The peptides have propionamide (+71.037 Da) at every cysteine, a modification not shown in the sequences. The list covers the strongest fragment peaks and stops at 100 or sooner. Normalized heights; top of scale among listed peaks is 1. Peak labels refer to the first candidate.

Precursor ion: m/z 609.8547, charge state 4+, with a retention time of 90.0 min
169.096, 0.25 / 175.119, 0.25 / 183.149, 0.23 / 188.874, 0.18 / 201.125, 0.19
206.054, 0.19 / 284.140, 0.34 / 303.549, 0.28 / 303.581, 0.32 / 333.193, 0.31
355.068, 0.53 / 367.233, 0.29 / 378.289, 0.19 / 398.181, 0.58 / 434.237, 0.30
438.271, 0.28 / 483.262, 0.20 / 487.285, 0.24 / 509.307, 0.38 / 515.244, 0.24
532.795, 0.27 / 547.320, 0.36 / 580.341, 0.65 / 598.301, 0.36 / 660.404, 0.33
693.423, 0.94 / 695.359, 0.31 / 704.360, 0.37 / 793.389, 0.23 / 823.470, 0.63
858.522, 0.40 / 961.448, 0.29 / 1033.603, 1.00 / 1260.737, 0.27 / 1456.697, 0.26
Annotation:
ion	m/z
b(2)	169.096
internal IS	201.125
internal PW	284.140
y(2)	333.193
internal PVGI	367.233
internal PWN	398.181
y(3)	434.237
b(5)	438.271
b(6)	509.307
y(4)	547.320
b(7)	580.341
y(5)	660.404
b(8)	693.423
y(6)	823.470
y(8)	1033.603
y(10)	1260.737
Match: APVGIAALISPWNLPLYLLTWK [firm]
PTMs: none
Elemental formula: C121H186N26O27
Theoretical neutral mass: 2435.3981 Da
Precursor error: -3.4 ppm
Share of listed intensity explained: 57%
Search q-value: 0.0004
Precursor neutral mass: 2435.390 Da

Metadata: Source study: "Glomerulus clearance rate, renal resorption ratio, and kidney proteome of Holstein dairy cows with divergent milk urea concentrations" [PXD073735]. Origin (species): Bos taurus. The sample: strain: German Holstein; material: kidney cortex and medulla; medium: total mixed ration, 15% crude protein. Enzyme used for proteolysis: trypsin. The mass spectrometer was Q Exactive HF.